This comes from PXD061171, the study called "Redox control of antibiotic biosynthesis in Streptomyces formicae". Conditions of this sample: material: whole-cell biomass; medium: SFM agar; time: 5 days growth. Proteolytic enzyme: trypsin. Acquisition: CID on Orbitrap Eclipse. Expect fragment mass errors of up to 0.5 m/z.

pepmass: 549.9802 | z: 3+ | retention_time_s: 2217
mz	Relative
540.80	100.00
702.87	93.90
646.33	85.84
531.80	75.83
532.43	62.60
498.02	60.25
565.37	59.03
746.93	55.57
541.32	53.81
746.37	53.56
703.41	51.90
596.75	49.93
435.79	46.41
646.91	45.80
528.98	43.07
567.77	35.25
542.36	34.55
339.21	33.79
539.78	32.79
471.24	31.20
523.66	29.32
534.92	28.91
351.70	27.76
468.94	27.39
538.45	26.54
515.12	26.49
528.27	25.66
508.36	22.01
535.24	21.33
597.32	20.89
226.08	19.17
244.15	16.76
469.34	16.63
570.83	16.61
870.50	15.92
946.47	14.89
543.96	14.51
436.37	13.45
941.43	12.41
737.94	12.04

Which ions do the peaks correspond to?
[(226.08, "b3-H2O or y1 2+"), (244.15, "b3"), (339.21, "b4-H2O"), (351.70, "y4 2+"), (435.79, "y6 2+"), (468.94, "y11 3+"), (471.24, "y7 2+"), (498.02, "y12 3+"), (508.36, "y2"), (539.78, "y8 2+"), (543.96, "parent-H2O 3+"), (565.37, "y3"), (570.83, "b12 2+"), (596.75, "y9 2+"), (646.33, "y10 2+"), (702.87, "y11 2+"), (746.37, "y12 2+"), (870.50, "y6"), (941.43, "y7"), (946.47, "b10")]

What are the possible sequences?
GVSIVNHAPAHGGK(tmtpro)
How sure: 99%

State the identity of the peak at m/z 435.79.
mz=435.79; ion=y6 2+; description=the last 6 residues (PAHGGK), charge 2+

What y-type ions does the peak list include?
y2, y3, y4, y6, y7, y8, y9, y10, y11 and y12.

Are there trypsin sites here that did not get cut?
None present.